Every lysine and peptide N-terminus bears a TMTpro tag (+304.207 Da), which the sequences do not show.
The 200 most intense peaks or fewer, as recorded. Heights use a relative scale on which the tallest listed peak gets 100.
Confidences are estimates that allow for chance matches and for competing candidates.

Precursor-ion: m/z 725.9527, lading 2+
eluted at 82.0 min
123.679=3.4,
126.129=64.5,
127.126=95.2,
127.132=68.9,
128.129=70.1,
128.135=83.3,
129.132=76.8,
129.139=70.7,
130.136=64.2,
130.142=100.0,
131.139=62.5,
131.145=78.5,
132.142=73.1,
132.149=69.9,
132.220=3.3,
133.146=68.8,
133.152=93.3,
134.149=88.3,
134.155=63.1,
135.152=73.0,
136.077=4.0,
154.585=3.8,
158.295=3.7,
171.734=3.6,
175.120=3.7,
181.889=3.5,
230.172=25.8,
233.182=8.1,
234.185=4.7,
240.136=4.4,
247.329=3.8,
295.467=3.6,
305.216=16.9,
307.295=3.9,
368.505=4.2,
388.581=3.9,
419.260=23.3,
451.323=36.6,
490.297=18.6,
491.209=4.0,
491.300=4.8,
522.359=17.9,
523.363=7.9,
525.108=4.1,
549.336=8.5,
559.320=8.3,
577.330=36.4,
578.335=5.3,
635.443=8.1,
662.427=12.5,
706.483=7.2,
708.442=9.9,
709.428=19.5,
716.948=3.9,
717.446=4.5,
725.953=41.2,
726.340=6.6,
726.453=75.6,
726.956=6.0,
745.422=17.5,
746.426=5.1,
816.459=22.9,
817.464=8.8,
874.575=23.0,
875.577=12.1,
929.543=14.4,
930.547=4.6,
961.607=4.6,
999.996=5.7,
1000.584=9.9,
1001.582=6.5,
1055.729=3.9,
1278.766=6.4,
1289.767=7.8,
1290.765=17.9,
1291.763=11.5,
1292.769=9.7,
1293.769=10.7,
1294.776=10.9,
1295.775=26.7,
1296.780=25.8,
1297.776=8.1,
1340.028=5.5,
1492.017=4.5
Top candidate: NASPAALAK - 99%
Molecular formula: C52[13C]14H113N13[15N]4O18
Error: +7.4 ppm
From protein: Copine-7 (Cpne7, Q0VE82)
Species: Mus musculus
Measured neutral mass: 1449.891 Da
Order not shown by the fragments: P4-A5
Explained peaks: 126.129 = tag reporter, 127.126 = tag reporter, 127.132 = tag reporter, 128.129 = tag reporter, 128.135 = tag reporter, 129.132 = tag reporter, 129.139 = tag reporter, 130.136 = tag reporter, 130.142 = tag reporter, 131.139 = tag reporter, 131.145 = tag reporter, 132.142 = tag reporter, 132.149 = tag reporter, 133.146 = tag reporter, 133.152 = tag reporter, 134.149 = tag reporter, 134.155 = tag reporter, 135.152 = tag reporter, 240.136 = internal PAA, 305.216 = tag ion, 419.260 = b1, 451.323 = y1, 490.297 = b2, 491.300 = b2 iso1, 522.359 = y2, 523.363 = y2 iso1, 549.336 = a3, 559.320 = b3-H2O, 577.330 = b3, 578.335 = b3 iso1, 635.443 = y3, 706.483 = y4, 716.948 = parent-H2O(2+), 717.446 = parent-H2O(2+) iso1, 725.953 = parent(2+), 745.422 = b5, 746.426 = b5 iso1, 816.459 = b6, 817.464 = b6 iso1, 874.575 = y6, 875.577 = y6 iso1, 929.543 = b7, 930.547 = b7 iso1, 961.607 = y7, 1000.584 = b8, 1001.582 = b8 iso1

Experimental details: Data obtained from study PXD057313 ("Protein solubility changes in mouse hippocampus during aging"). Source organism: Mus musculus. Sample conditions: run type: fraction series; material: hippocampus; fraction: 1. enzyme=trypsin. Spectra were acquired by HCD fragmentation; the instrument was Orbitrap Exploris 480.